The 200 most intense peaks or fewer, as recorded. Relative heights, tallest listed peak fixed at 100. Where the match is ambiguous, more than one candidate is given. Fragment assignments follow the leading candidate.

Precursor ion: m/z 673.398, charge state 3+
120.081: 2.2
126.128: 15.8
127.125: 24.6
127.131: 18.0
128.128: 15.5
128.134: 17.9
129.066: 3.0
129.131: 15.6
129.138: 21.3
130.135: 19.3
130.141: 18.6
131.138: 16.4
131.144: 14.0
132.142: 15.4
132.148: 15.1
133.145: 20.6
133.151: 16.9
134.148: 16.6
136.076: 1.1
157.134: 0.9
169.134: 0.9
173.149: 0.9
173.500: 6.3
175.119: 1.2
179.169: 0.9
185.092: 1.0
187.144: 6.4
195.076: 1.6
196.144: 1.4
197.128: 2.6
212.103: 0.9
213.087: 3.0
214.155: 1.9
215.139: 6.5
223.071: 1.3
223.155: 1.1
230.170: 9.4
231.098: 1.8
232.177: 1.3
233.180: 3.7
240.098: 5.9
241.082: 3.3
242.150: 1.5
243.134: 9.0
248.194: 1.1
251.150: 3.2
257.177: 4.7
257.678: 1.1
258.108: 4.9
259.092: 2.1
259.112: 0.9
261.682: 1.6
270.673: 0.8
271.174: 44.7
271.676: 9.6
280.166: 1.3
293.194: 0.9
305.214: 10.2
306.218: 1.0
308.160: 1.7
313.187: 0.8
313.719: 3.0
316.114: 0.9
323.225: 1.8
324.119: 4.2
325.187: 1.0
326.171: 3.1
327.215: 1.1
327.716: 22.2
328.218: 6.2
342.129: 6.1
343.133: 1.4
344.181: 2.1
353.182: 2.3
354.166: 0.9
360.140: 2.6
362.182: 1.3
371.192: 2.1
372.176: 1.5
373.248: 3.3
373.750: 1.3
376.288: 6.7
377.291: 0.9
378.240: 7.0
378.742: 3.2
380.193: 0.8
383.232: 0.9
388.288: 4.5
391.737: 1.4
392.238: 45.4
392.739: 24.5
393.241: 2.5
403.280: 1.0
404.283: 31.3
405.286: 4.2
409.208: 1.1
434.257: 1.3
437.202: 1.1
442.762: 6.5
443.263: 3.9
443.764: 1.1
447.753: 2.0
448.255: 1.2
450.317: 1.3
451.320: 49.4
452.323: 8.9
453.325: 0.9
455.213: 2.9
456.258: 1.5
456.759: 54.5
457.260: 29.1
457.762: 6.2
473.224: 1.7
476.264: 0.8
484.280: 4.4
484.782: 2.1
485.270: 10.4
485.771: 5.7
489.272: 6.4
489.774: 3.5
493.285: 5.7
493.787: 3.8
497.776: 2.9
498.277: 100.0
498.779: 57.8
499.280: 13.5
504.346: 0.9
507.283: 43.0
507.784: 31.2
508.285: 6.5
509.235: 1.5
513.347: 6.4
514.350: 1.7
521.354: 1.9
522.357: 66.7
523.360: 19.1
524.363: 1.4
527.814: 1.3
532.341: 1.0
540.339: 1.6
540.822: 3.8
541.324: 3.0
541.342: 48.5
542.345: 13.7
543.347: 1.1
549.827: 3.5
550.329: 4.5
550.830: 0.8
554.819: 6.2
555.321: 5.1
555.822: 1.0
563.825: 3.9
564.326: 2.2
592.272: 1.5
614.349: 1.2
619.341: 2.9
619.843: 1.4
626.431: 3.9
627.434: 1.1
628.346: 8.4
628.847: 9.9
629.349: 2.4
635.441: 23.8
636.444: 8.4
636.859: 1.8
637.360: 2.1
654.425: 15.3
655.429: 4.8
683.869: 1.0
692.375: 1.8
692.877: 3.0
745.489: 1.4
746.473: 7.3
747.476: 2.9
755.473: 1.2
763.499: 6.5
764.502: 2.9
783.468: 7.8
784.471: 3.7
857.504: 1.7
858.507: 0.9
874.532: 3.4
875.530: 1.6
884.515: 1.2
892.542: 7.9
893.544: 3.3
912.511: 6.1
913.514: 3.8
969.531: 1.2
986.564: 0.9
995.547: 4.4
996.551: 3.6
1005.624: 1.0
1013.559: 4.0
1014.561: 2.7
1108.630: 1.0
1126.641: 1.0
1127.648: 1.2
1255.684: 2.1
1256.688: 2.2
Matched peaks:
451.32: y1 +K[TMTpro]
522.36: y2 +A
261.68: y2++
635.44: y3 +L
763.50: y4 +Q
892.54: y5 +E
1005.62: y6 +I
493.29: y10+++
404.28: b1 +[TMTpro]-V
541.34: b2 +H
271.17: b2++
654.43: b3 +L
327.72: b3++
783.47: b4 +E
392.24: b4++
912.51: b5 +E
456.76: b5++
1013.56: b6 +T
507.28: b6++
1126.64: b7 +I
563.83: b7++
1255.68: b8 +E
628.35: b8++
692.38: b9++ +Q
504.35: y2-H2O
745.49: y4-H2O
746.47: y4-NH3
874.53: y5-H2O
383.23: b4-H2O++
447.75: b5-H2O++
995.55: b6-H2O
498.28: b6-H2O++
1108.63: b7-H2O
554.82: b7-H2O++
619.34: b8-H2O++
376.29: a1
513.35: a2
626.43: a3
755.47: a4
884.52: a5
187.14: internal TI-CO
197.13: internal TI-H2O
213.09: internal ET-H2O
214.16: internal QL-CO
215.14: internal TI
223.16: internal HL-CO
231.10: internal ET
240.10: internal EQ-H2O
241.08: internal EE-H2O
242.15: internal QL
243.13: internal LE
251.15: internal HL
258.11: internal EQ
259.09: internal EE
313.19: internal QLA
326.17: internal ETI-H2O
342.13: internal EET-H2O
344.18: internal ETI
353.18: internal IEQ-H2O
354.17: internal LEE-H2O
360.14: internal EET
362.18: internal HLE-H2O
371.19: internal IEQ
372.18: internal LEE
380.19: internal HLE
473.22: internal LEET
484.28: internal IEQL
509.24: internal HLEE
305.21: whole tag
126.13: reporter
127.13: reporter
127.13: reporter
128.13: reporter
128.13: reporter
129.13: reporter
129.14: reporter
130.14: reporter
130.14: reporter
131.14: reporter
131.14: reporter
132.14: reporter
132.15: reporter
133.15: reporter
133.15: reporter
134.15: reporter
259.11: internal EQ isotope
271.68: b2++ isotope
306.22: whole tag isotope
328.22: b3++ isotope
343.13: internal EET-H2O isotope
377.29: a1 isotope
392.74: b4++ isotope
393.24: b4++ 2nd isotope
405.29: b1 isotope
448.26: b5-H2O++ isotope
452.32: y1 isotope
453.33: y1 2nd isotope
457.26: b5++ isotope
457.76: b5++ 2nd isotope
498.78: b6-H2O++ isotope
499.28: b6-H2O++ 2nd isotope
507.78: b6++ isotope
508.29: b6++ 2nd isotope
514.35: a2 isotope
523.36: y2 isotope
524.36: y2 2nd isotope
542.35: b2 isotope
543.35: b2 2nd isotope
555.32: b7-H2O++ isotope
555.82: b7-H2O++ 2nd isotope
564.33: b7++ isotope
619.84: b8-H2O++ isotope
627.43: a3 isotope
628.85: b8++ isotope
629.35: b8++ 2nd isotope
636.44: y3 isotope
655.43: b3 isotope
692.88: b9++ isotope
747.48: y4-NH3 isotope
764.50: y4 isotope
784.47: b4 isotope
875.53: y5-H2O isotope
893.54: y5 isotope
913.51: b5 isotope
996.55: b6-H2O isotope
1014.56: b6 isotope
1127.65: b7 isotope
1256.69: b8 isotope
Top hit: [TMTpro]-VHLEETIEQLAK[TMTpro]
Chance of being right: 0.99
Other contenders: -
Modifications: a TMTpro tag on the N-terminus and a TMTpro tag on K12
Elemental formula: C78[13C]14H154N18[15N]4O27
Calculated mass: 2017.1705 Da
Backbone bonds with an ion: 11 of 11
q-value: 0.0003
Protein: Oxysterol-binding protein (Osbp2, D3ZHG4)
Observed mass: 2017.172 Da

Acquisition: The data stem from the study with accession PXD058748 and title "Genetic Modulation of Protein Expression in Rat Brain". The biological source of the sample is Rattus norvegicus. Recorded for this sample: material: whole brain. Digestion of the proteins employed trypsin. Data were collected with HCD fragmentation on Orbitrap Fusion.